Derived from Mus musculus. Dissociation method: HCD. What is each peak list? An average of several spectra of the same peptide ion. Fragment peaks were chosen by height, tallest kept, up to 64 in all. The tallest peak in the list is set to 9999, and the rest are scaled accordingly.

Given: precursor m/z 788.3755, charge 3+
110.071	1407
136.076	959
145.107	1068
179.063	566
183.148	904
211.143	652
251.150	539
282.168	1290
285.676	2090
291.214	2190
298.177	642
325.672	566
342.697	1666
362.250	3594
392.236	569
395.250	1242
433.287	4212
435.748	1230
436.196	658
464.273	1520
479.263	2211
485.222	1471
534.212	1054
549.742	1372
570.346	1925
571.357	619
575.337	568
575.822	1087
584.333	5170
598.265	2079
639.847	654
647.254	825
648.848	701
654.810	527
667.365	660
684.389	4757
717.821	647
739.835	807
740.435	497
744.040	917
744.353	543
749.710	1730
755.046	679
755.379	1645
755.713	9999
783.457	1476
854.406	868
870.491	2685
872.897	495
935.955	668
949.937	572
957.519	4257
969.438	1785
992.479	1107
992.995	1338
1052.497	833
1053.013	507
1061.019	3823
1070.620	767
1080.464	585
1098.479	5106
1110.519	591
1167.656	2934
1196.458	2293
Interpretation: (+144.10)-HLS(+79.97)STSDDEPLSSVNHAAK(+144.10) (confidence 0.40); or (+144.10)-HLSS(+79.97)TSDDEPLSSVNHAAK(+144.10) (confidence 0.30); or (+144.10)-HLSSTS(+79.97)DDEPLSSVNHAAK(+144.10) (confidence 0.15); or (+144.10)-HLSST(+79.97)SDDEPLSSVNHAAK(+144.10) (confidence 0.10)
Positional isomers that this scan does not fully resolve.
From protein: Cap-specific mRNA (nucleoside-2'-O-)-methyltransferase 1 (Cmtr1, Q9DBC3); Location: 25-43; Species: Mus musculus
Ions assigned for the leading candidate:
755.713  parent-H3PO4^3
584.333  y10^2
1098.479  b9-H3PO4
684.389  y5
957.519  y8
433.287  y3
362.250  y2
1167.656  y10
870.491  y7
1196.458  b9
479.263  y8^2
291.214  y1
285.676  y4^2
598.265  b10-H3PO4^2
570.346  y4
969.438  b8-H3PO4
342.697  y5^2
464.273  b3-H3PO4
783.457  y6
485.222  b8-H3PO4^2
110.071  Imm-H
549.742  b9-H3PO4^2
992.995  y18-H3PO4^2 iso1
282.168  b1
395.250  b2
435.748  y7^2
992.479  y18-H3PO4^2
575.822  y10-NH3^2
145.107  tag ion
534.212  b8^2
183.148  int. PL-CO
854.406  b7-H3PO4
647.254  b10^2
648.848  y11^2
935.955  y17-H3PO4^2
667.365  y5-NH3
639.847  y11-H2O^2
211.143  int. PL
298.177  int. PLS
571.357  y4 iso1
392.236  y6^2
654.810  b11-H3PO4^2